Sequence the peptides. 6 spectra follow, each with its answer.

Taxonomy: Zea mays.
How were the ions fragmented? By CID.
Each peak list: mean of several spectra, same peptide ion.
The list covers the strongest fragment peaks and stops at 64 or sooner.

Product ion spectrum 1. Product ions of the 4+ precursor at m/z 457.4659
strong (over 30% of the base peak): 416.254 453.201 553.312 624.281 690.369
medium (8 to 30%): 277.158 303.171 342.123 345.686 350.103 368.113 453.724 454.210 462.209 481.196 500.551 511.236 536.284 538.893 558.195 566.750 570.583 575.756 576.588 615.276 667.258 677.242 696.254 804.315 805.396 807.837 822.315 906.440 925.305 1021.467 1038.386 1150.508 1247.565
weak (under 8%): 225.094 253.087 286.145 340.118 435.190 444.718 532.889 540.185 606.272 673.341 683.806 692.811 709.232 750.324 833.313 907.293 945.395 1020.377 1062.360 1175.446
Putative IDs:
1) VLDDHPEDTDHHLQR (confident)
PTMs: none
Peak identities:
m/z 225.094: internal-DH-CO
m/z 253.087: internal-DH
m/z 277.158: y_4++
m/z 286.145: y_2-NH3+
m/z 303.171: y_2+
m/z 342.123: internal-PED
m/z 345.686: y_5++
m/z 368.113: internal-DDH
m/z 416.254: y_3+
m/z 444.718: y_7-H2O++
m/z 453.201: p-NH3++++
m/z 453.724: y_7++
m/z 462.209: y_11+++
m/z 481.196: internal-LDDH
m/z 500.551: y_12+++
m/z 511.236: y_8++
m/z 536.284: y_4-NH3+
m/z 538.893: y_13+++
m/z 553.312: y_4+
m/z 558.195: internal-PEDTD
m/z 566.750: y_9-H2O++
m/z 575.756: y_9++
m/z 576.588: y_14+++
m/z 615.276: y_10-H2O++
m/z 624.281: y_10++
m/z 673.341: y_5-NH3+
m/z 683.806: y_11-H2O++
m/z 690.369: y_5+
m/z 692.811: y_11++
m/z 750.324: y_12++
m/z 805.396: y_6+
m/z 807.837: y_13++
m/z 906.440: y_7+
m/z 1021.467: y_8+
m/z 1150.508: y_9+
m/z 1247.565: y_10+

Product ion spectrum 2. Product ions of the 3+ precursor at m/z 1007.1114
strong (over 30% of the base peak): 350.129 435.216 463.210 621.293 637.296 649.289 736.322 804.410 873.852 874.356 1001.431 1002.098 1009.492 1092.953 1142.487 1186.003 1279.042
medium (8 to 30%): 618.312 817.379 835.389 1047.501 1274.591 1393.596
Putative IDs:
1) YADIWSVDEAHPC(+57.02)MAPEGGESVADVASR (probable)
PTMs: carbamidomethylation on C13
Peak identities:
m/z 350.129: b_3+
m/z 435.216: a_4+
m/z 463.210: b_4+
m/z 618.312: y_6+
m/z 621.293: a_5+
m/z 637.296: y_13++
m/z 649.289: b_5+
m/z 736.322: b_6+
m/z 804.410: y_8+
m/z 817.379: b_7-H2O+
m/z 835.389: b_7+
m/z 873.852: b_15++
m/z 874.356: b_15++ iso1
m/z 1001.431: p-NH3+++
m/z 1047.501: y_11+
m/z 1092.953: y_21++
m/z 1142.487: y_22++
m/z 1186.003: y_23++
m/z 1279.042: y_24++

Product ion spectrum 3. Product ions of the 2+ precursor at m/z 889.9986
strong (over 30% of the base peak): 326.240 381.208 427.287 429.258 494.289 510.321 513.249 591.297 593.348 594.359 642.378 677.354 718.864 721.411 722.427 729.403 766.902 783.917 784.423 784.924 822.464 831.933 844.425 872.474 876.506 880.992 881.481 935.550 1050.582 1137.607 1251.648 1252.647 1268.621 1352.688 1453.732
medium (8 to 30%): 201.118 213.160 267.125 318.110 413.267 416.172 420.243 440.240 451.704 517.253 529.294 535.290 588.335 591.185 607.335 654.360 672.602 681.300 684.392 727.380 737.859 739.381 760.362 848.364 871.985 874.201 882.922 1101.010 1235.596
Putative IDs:
1) VLLTTNSDLTGAVLYAK (confident)
PTMs: none
Peak identities:
m/z 201.118: y_2-NH3+
m/z 213.160: b_2+
m/z 326.240: b_3+
m/z 381.208: y_3+
m/z 427.287: b_4+
m/z 494.289: y_4+
m/z 510.321: b_5-H2O+
m/z 593.348: y_5+
m/z 642.378: b_6+
m/z 718.864: y_14-NH3++
m/z 721.411: y_7+
m/z 722.427: y_7+ iso1
m/z 727.380: y_14++
m/z 729.403: b_7+
m/z 783.917: y_15++
m/z 784.423: y_15++ iso1
m/z 784.924: y_15++ iso2
m/z 822.464: y_8+
m/z 831.933: y_16-NH3++
m/z 844.425: b_8+
m/z 880.992: p-H2O++
m/z 881.481: p-NH3++
m/z 935.550: y_9+
m/z 1050.582: y_10+
m/z 1137.607: y_11+
m/z 1251.648: y_12+
m/z 1252.647: y_12+ iso1
m/z 1352.688: y_13+
m/z 1453.732: y_14+

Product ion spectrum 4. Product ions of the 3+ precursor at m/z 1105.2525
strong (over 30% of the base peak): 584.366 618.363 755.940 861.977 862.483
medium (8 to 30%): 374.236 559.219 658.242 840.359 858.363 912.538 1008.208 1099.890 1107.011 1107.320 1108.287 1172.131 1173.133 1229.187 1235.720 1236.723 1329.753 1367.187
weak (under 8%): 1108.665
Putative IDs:
1) YEMYASLLSEYLKPDFKPQVIVDPLINK (probable)
PTMs: none
Peak identities:
m/z 374.236: y_3+
m/z 584.366: y_5+
m/z 618.363: y_11++
m/z 658.242: b_5+
m/z 755.940: y_13++
m/z 858.363: b_7+
m/z 861.977: y_15++
m/z 862.483: y_15++ iso1
m/z 1172.131: y_20++
m/z 1235.720: y_11+
m/z 1236.723: y_11+ iso1

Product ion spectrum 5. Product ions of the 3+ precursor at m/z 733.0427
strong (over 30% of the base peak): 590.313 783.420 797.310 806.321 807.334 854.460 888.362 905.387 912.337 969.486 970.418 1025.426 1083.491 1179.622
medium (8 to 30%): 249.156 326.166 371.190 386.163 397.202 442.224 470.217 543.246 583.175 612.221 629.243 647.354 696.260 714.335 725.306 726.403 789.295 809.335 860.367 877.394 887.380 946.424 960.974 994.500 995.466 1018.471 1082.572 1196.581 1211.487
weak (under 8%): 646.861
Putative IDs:
1) YLNEDGNVIPLDAGTIDHLK (probable)
PTMs: none
Peak identities:
m/z 249.156: a_2+
m/z 326.166: internal-PLD
m/z 386.163: internal-DGNV
m/z 397.202: internal-PLDA
m/z 590.313: y_11++
m/z 646.861: y_12++
m/z 647.354: y_12++ iso1
m/z 726.403: y_6+
m/z 783.420: y_7+
m/z 789.295: b_7-NH3+
m/z 806.321: b_7+
m/z 807.334: b_7+ iso1
m/z 854.460: y_8+
m/z 877.394: a_8+
m/z 887.380: b_8-H2O+
m/z 888.362: b_8-NH3+
m/z 905.387: b_8+
m/z 960.974: y_18++
m/z 969.486: y_9+
m/z 1018.471: b_9+
m/z 1082.572: y_10+
m/z 1179.622: y_11+

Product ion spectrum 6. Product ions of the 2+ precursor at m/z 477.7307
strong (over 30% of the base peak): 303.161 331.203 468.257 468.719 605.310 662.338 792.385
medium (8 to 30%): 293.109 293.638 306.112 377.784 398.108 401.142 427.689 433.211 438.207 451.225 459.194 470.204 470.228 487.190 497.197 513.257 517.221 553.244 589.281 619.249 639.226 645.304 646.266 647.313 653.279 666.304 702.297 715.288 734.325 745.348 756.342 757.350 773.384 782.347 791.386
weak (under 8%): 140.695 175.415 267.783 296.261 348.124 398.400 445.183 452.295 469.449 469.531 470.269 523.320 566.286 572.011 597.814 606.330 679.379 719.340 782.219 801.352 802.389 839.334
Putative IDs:
1) YEGHHGVR (confident)
PTMs: none
Peak identities:
m/z 293.109: b_2+
m/z 303.161: y_5++
m/z 331.203: y_3+
m/z 451.225: y_4-NH3+
m/z 459.194: a_4+
m/z 468.257: y_4+
m/z 468.719: p-H2O++
m/z 487.190: b_4+
m/z 605.310: y_5+
m/z 645.304: y_6-NH3+
m/z 662.338: y_6+
m/z 773.384: y_7-H2O+
m/z 791.386: y_7+